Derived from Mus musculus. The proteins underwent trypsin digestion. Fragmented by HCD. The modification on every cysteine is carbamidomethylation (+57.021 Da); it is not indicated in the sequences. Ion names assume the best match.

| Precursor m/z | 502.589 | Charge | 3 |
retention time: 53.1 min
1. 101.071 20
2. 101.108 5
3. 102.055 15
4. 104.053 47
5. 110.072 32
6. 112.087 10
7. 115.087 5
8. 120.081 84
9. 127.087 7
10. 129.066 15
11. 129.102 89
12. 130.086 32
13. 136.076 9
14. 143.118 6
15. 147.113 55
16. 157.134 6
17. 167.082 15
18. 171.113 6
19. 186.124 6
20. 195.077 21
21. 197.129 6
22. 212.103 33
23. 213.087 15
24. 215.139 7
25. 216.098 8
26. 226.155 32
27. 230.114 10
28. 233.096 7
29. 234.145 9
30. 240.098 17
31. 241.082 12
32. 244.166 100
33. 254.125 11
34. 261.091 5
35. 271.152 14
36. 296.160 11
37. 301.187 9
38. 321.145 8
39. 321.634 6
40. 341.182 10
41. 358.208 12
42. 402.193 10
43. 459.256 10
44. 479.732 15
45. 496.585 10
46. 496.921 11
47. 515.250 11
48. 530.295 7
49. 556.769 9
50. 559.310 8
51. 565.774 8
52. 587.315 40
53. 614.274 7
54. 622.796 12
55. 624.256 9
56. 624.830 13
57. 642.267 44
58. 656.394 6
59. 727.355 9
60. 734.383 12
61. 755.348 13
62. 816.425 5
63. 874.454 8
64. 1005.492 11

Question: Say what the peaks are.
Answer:
ion	m/z
y(1) +K	147.113
y(2) +P	244.166
y(3) +N	358.208
y(4) +T	459.256
y(5) +A	530.295
y(6) +G	587.315
y(7) +F	734.383
y(10)^2 +NRL	559.310
y(11)^2 +M	624.830
y(1)-H2O	129.102
y(1)-NH3	130.086
y(2)-H2O	226.155
y(3)-NH3	341.182
b(2)-H2O	240.098
b(2)-NH3	241.082
b(5)-NH3	642.267
b(5)-H2O^2	321.145
b(5)-NH3^2	321.634
b(6)-NH3	755.348
b(8)-H2O^2	479.732
b(9)-H2O^2	515.250
b(10)-H2O^2	565.774
b(11)-H2O^2	622.796
a(1)	101.071
a(2)	230.114
precursor-H2O^3	496.585
GA internal	129.066
NP internal	212.103
TN internal	216.098
EM-CO internal	233.096
EM internal	261.091
NR internal	271.152
MNR internal	402.193
imm K	101.108
imm E	102.055
imm M	104.053
imm R-NH3	112.087
imm F	120.081
precursor-H2O^3+i	496.921

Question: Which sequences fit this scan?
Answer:
1) QEMNRLFGATNPK, near certain

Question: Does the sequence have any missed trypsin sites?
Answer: The chain stayed uncut after R5, which makes 1.